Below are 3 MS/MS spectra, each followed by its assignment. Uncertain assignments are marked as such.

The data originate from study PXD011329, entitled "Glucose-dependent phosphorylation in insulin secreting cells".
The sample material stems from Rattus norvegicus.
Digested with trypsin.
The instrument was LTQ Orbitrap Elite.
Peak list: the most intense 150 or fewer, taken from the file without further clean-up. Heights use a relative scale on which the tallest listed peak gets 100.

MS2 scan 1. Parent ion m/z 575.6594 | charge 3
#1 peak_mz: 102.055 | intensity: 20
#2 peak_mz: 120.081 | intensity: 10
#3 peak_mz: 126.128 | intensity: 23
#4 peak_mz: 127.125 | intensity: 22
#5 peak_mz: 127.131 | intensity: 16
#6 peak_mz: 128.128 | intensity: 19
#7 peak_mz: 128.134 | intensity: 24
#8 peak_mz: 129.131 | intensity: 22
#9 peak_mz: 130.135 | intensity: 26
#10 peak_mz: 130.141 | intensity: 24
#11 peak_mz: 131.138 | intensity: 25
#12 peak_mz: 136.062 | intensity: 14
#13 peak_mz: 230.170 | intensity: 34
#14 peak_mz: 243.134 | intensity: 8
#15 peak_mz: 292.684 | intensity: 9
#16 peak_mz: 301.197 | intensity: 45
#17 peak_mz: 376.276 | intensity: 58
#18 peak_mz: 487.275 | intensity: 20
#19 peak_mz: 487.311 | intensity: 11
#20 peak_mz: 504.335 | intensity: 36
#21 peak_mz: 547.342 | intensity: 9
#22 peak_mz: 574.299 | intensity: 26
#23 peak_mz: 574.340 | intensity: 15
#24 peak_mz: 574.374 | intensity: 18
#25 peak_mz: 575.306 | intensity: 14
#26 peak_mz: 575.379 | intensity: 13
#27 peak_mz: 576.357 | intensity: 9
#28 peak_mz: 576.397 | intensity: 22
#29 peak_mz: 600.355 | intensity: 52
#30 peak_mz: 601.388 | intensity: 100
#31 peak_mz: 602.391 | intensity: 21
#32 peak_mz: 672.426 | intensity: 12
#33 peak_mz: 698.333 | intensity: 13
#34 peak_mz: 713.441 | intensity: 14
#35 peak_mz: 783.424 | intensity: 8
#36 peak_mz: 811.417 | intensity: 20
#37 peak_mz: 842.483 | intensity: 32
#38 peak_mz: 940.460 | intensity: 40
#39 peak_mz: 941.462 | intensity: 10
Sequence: [TMT6plex]-STS[Phospho]LLELAPQK[TMT6plex]
Match probability: 0.45
Alternative assignments: [TMT6plex]-S[Phospho]TSLLELAPQK[TMT6plex] 0.25; [TMT6plex]-ST[Phospho]SLLELAPQK[TMT6plex] 0.25
The site of the modification is ambiguous.
Matched peaks (first sequence):
* 102.055 = imm E
* 126.128 = tag reporter
* 127.125 = tag reporter
* 127.131 = tag reporter
* 128.128 = tag reporter
* 128.134 = tag reporter
* 129.131 = tag reporter
* 130.135 = tag reporter
* 130.141 = tag reporter
* 131.138 = tag reporter
* 230.170 = tag ion
* 243.134 = int(LE)
* 292.684 = y3-NH3++
* 301.197 = y3++
* 376.276 = y1
* 487.275 = b3-H3PO4
* 487.311 = y2-NH3
* 504.335 = y2
* 600.355 = b4-H3PO4
* 601.388 = y3
* 602.391 = y3 M+1
* 672.426 = y4
* 698.333 = b4
* 713.441 = b5-H3PO4
* 783.424 = a5
* 811.417 = b5
* 842.483 = b6-H3PO4
* 940.460 = b6
* 941.462 = b6 M+1

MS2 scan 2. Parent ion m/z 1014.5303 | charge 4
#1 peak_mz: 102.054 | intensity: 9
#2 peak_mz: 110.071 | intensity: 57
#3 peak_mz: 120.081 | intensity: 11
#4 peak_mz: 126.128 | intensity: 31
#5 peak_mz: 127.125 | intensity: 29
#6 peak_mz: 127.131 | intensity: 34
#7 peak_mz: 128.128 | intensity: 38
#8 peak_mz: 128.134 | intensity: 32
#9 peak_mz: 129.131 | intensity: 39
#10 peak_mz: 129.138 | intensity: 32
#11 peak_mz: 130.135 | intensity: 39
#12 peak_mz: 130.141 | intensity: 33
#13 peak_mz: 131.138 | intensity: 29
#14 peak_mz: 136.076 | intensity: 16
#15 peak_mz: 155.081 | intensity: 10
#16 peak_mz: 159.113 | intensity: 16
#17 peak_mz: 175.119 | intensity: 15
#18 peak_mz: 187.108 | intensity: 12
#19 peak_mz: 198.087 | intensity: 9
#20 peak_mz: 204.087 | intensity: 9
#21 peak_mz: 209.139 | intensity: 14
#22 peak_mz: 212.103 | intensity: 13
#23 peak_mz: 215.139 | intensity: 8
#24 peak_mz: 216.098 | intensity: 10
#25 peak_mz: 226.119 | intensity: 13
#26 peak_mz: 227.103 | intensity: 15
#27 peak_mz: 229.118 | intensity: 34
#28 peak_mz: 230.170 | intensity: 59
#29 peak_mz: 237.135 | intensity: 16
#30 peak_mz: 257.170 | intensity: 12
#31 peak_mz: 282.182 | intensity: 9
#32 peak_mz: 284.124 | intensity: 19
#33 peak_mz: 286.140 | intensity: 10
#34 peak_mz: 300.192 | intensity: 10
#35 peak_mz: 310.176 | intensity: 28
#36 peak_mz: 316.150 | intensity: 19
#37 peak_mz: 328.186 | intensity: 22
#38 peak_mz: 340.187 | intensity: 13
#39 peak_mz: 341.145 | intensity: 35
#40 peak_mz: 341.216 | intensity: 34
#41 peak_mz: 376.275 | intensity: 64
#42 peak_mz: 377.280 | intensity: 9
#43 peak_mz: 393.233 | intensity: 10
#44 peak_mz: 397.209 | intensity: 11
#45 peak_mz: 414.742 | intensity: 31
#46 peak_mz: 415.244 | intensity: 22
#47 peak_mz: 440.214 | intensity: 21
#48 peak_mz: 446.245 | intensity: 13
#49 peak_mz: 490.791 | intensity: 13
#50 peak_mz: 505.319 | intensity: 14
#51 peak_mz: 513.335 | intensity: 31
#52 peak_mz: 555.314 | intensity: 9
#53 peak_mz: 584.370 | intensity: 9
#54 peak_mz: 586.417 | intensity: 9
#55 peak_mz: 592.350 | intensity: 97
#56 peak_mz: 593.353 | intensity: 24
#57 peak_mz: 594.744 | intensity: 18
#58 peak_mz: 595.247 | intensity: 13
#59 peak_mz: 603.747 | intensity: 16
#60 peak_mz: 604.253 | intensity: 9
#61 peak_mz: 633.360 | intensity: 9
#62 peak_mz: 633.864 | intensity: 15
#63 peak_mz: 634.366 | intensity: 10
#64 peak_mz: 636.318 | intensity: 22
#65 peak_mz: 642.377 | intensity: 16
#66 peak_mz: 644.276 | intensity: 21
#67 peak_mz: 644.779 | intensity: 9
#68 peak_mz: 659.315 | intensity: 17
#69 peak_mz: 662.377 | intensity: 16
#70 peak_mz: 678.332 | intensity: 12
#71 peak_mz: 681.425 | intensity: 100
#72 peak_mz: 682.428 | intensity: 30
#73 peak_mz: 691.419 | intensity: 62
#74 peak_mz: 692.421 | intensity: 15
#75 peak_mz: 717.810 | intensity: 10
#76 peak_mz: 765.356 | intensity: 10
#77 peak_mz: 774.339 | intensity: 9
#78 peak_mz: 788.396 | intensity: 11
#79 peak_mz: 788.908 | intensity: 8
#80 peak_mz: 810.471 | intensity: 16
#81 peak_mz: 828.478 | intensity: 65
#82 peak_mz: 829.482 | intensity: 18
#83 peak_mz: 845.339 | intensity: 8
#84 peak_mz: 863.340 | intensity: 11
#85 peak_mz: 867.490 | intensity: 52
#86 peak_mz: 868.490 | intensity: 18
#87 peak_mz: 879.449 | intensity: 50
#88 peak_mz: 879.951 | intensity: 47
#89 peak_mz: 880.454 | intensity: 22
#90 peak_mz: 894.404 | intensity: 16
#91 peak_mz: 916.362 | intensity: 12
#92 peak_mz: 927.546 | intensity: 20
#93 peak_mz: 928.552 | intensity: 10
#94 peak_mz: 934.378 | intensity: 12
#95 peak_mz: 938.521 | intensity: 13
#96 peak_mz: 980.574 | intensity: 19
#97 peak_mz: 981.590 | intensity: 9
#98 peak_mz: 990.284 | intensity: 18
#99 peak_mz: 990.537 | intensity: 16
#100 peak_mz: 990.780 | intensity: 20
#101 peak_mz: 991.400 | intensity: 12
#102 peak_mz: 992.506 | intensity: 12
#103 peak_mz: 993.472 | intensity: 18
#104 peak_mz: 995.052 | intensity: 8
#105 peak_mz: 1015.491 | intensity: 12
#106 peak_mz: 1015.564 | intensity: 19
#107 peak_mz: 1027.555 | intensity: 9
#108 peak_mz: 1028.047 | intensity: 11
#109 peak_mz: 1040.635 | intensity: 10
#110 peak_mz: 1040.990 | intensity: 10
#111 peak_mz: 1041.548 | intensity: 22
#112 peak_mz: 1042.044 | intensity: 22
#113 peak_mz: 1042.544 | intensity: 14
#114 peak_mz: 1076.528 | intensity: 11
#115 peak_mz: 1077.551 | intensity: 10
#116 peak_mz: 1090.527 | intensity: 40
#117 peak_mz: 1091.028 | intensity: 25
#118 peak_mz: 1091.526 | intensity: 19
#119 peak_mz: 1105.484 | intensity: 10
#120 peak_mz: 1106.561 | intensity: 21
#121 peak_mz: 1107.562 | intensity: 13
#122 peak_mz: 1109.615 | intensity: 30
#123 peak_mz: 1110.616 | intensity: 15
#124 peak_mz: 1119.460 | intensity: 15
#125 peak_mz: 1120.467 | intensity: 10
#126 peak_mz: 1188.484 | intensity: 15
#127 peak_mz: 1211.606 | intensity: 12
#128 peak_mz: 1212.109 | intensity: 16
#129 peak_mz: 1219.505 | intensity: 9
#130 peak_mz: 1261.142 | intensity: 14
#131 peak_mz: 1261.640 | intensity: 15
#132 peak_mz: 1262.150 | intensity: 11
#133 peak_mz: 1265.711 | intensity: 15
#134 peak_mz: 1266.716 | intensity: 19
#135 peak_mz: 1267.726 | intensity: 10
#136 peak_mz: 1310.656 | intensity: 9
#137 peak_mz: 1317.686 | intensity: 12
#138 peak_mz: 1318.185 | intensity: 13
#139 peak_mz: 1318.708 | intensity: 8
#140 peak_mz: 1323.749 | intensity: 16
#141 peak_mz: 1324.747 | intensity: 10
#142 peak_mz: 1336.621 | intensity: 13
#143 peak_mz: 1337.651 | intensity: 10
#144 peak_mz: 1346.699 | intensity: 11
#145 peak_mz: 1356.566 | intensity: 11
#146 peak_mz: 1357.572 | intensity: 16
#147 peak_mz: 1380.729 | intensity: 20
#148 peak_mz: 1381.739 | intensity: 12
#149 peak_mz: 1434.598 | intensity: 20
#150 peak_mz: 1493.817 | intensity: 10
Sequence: [TMT6plex]-YQDEEVLPSERIS[Phospho]PQVPNEVLGPELVHVSEK[TMT6plex]
Match probability: 0.98
Matched peaks:
* 102.054 = imm E
* 110.071 = imm H
* 126.128 = tag reporter
* 127.125 = tag reporter
* 127.131 = tag reporter
* 128.128 = tag reporter
* 128.134 = tag reporter
* 129.131 = tag reporter
* 129.138 = tag reporter
* 130.135 = tag reporter
* 130.141 = tag reporter
* 131.138 = tag reporter
* 136.076 = imm Y
* 230.170 = tag ion
* 284.124 = int(GPE)
* 316.150 = int(VSE)
* 340.187 = int(PEL)
* 341.145 = int(PNE)
* 376.275 = y1
* 377.280 = y1 M+1
* 393.233 = b1
* 397.209 = int(LGPE)
* 414.742 = y5++
* 415.244 = y5++ M+1
* 440.214 = int(VPNE)
* 505.319 = y2
* 592.350 = y3
* 593.353 = y3 M+1
* 633.864 = y9++
* 634.366 = y9++ M+1
* 636.318 = b3
* 662.377 = y10++
* 691.419 = y4
* 692.421 = y4 M+1
* 765.356 = b4
* 788.396 = b11++
* 810.471 = y5-H2O
* 828.478 = y5
* 829.482 = y5 M+1
* 879.449 = b13-H3PO4++
* 879.951 = b13-H3PO4++ M+1
* 880.454 = b13-H3PO4++ M+2
* 894.404 = b5
* 927.546 = y6
* 928.552 = y6 M+1
* 938.521 = y15++
* 993.472 = b6
* 1040.635 = y7
* 1040.990 = b15++
* 1041.548 = b16-H3PO4++
* 1042.044 = b16-H3PO4++ M+1
* 1042.544 = b16-H3PO4++ M+2
* 1090.527 = b16++
* 1091.028 = b16++ M+1
* 1091.526 = b16++ M+2
* 1106.561 = b7
* 1107.562 = b7 M+1
* 1211.606 = b19-H3PO4++
* 1212.109 = b19-H3PO4++ M+1
* 1261.142 = b20-H3PO4++
* 1261.640 = b20-H3PO4++ M+1
* 1262.150 = b20-H3PO4++ M+2
* 1266.716 = y9
* 1267.726 = y9 M+1
* 1317.686 = b21-H3PO4++
* 1318.185 = b21-H3PO4++ M+1
* 1318.708 = y21++
* 1323.749 = y10
* 1324.747 = y10 M+1

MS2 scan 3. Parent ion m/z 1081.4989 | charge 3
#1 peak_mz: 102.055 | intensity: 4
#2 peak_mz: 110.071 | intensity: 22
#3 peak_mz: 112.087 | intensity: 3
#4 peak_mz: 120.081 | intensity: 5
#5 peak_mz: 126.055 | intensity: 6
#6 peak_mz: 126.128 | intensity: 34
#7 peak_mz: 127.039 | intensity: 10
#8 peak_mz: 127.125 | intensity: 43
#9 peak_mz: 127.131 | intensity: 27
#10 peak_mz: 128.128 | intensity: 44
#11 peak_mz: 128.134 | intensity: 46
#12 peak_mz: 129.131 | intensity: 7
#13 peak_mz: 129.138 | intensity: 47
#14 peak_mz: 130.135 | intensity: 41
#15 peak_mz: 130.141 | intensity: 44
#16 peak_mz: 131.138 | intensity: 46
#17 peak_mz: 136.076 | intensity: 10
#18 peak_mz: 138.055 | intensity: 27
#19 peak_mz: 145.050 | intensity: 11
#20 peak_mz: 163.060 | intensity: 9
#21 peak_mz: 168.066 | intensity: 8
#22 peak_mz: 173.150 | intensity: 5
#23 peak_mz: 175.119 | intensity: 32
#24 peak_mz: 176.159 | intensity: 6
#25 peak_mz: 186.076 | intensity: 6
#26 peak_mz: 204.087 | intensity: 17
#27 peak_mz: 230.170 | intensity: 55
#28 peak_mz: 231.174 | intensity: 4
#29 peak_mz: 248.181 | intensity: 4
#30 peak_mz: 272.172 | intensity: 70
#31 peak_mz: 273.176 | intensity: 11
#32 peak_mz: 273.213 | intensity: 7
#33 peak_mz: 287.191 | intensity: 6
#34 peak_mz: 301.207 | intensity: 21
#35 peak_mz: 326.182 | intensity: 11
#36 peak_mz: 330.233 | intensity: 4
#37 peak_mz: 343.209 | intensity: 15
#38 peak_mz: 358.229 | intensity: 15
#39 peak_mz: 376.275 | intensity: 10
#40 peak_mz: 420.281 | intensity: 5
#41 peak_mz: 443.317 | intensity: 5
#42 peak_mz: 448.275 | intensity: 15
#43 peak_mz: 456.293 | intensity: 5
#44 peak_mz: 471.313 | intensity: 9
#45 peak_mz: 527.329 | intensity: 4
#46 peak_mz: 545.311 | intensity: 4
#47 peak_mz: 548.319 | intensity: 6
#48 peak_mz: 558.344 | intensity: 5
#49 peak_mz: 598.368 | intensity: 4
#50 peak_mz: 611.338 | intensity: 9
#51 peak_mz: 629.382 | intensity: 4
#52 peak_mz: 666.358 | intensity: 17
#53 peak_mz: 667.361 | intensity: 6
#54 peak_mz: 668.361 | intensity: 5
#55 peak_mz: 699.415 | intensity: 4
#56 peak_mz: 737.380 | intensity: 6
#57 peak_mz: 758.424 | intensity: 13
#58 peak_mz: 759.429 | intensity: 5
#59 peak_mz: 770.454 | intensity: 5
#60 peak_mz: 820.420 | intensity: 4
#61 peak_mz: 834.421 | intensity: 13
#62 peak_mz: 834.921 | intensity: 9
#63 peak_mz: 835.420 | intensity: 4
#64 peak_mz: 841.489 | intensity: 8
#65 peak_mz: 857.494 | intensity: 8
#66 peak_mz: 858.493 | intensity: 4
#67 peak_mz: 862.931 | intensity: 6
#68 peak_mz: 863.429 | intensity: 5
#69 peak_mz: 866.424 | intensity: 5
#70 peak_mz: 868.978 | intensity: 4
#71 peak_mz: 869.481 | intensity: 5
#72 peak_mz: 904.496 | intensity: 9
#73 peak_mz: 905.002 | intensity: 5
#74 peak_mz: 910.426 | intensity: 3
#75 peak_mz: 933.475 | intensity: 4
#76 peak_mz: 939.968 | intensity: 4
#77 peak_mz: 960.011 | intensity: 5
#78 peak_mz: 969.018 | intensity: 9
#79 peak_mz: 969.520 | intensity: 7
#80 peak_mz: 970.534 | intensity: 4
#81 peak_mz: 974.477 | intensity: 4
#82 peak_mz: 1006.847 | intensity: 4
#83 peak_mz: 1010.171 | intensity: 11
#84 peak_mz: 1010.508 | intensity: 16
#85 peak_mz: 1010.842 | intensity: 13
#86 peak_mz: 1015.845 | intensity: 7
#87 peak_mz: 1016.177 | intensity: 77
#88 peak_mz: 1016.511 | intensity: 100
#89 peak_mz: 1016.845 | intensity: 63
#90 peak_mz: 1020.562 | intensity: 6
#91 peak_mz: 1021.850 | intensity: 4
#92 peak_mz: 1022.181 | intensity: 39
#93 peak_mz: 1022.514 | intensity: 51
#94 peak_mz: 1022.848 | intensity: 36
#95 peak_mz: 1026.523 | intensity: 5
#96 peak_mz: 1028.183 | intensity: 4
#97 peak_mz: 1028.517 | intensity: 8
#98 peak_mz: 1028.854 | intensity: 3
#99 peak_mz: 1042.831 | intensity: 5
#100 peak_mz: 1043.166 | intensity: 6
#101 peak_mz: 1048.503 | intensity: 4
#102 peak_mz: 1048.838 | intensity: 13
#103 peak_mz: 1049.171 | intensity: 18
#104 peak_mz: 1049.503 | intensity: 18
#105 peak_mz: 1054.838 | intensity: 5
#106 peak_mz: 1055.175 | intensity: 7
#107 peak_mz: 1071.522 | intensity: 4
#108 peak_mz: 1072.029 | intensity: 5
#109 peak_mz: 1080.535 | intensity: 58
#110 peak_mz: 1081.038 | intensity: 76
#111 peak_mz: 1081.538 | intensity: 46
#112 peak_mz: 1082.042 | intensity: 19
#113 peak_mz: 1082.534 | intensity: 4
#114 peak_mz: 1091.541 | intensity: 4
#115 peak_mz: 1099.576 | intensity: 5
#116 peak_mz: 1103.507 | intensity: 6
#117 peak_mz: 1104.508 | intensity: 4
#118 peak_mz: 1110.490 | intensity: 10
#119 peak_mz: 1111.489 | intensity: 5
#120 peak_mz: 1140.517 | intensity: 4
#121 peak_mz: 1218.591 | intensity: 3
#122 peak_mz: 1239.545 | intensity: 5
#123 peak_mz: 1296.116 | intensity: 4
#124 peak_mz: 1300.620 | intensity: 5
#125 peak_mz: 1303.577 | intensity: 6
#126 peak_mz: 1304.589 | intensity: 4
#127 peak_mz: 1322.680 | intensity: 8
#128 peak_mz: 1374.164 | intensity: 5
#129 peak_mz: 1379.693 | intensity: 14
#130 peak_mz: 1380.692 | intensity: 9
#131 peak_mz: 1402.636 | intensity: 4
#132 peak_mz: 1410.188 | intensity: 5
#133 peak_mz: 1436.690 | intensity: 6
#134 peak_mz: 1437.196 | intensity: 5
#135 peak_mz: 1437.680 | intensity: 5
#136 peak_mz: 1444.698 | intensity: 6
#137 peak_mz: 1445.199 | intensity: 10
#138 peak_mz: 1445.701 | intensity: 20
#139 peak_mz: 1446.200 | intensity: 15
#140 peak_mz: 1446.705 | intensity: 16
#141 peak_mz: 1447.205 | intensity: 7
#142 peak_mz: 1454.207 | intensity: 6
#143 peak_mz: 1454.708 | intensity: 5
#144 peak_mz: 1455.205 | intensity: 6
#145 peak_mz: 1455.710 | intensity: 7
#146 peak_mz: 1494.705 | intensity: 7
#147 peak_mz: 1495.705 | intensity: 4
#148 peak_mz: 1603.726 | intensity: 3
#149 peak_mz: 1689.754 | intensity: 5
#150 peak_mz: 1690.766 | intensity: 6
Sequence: [TMT6plex]-AFYGS[Phospho]EEDEAK[TMT6plex]GPGS[Phospho]EEAATAALPAR
Match probability: 0.99
Matched peaks:
* 102.055 = imm E
* 112.087 = imm R-NH3
* 120.081 = imm F
* 126.128 = tag reporter
* 127.125 = tag reporter
* 127.131 = tag reporter
* 128.128 = tag reporter
* 128.134 = tag reporter
* 129.131 = tag reporter
* 129.138 = tag reporter
* 130.135 = tag reporter
* 130.141 = tag reporter
* 131.138 = tag reporter
* 136.076 = imm Y
* 175.119 = y1
* 230.170 = tag ion
* 231.174 = tag ion M+1
* 273.213 = a1
* 301.207 = b1
* 326.182 = y3-NH3
* 343.209 = y3
* 420.281 = a2
* 448.275 = b2
* 456.293 = y4
* 527.329 = y5
* 558.344 = int(EAK[TMT6plex])
* 598.368 = y6
* 611.338 = b3
* 699.415 = y7
* 737.380 = b5-H3PO4
* 770.454 = y8
* 834.421 = b11-H3PO4++
* 834.921 = b11-H3PO4++ M+1
* 835.420 = b11-H3PO4++ M+2
* 841.489 = y9
* 862.931 = b12-H3PO4++
* 863.429 = b12-H3PO4++ M+1
* 866.424 = b6-H3PO4
* 868.978 = y16-H3PO4++
* 869.481 = y16-H3PO4++ M+1
* 904.496 = y17-H3PO4++
* 905.002 = y17-H3PO4++ M+1
* 939.968 = b14-H3PO4++
* 969.018 = y18-H3PO4++
* 969.520 = y18-H3PO4++ M+1
* 1026.523 = y19-H3PO4++
* 1048.838 = precursor-H3PO4+++
* 1049.171 = precursor-H3PO4+++ M+1
* 1049.503 = precursor-H3PO4+++ M+2
* 1099.576 = y11
* 1110.490 = b8-H3PO4
* 1111.489 = b8-H3PO4 M+1
* 1239.545 = b9-H3PO4
* 1322.680 = y14-H3PO4
* 1379.693 = y15-H3PO4
* 1380.692 = y15-H3PO4 M+1
* 1402.636 = y14-H2O